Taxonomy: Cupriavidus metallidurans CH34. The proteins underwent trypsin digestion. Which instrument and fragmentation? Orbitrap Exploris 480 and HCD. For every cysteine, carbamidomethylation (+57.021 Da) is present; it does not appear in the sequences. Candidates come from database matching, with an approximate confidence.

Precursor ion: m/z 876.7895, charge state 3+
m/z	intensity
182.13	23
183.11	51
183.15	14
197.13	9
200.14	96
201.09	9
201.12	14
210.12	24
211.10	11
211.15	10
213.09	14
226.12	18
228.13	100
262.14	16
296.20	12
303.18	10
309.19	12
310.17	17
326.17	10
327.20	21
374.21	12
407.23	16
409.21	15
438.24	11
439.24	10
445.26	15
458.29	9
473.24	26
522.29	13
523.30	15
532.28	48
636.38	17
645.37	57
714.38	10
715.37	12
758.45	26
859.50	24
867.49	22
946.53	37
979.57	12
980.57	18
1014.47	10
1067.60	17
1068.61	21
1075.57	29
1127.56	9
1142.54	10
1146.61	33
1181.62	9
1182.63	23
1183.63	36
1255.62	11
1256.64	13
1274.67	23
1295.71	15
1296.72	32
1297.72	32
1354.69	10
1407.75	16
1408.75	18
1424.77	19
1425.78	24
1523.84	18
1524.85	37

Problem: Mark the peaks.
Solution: b3 = 226.12; y3 = 303.18; int. PDL = 326.17; y4 = 374.21; y5 = 445.26; int. PLFD = 473.24; y6 = 532.28; y7 = 645.37; b7 = 714.38; int. PLFDIE = 715.37; y8 = 758.45; y9 = 859.50; y10 = 946.53; y11 = 1075.57; b11 = 1142.54; y12 = 1146.61; b12 = 1255.62; y13 = 1274.67; b13 = 1354.69

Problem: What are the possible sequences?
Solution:
1. GAPLFDIESPDLVQAESTLISAAGAR | 0.99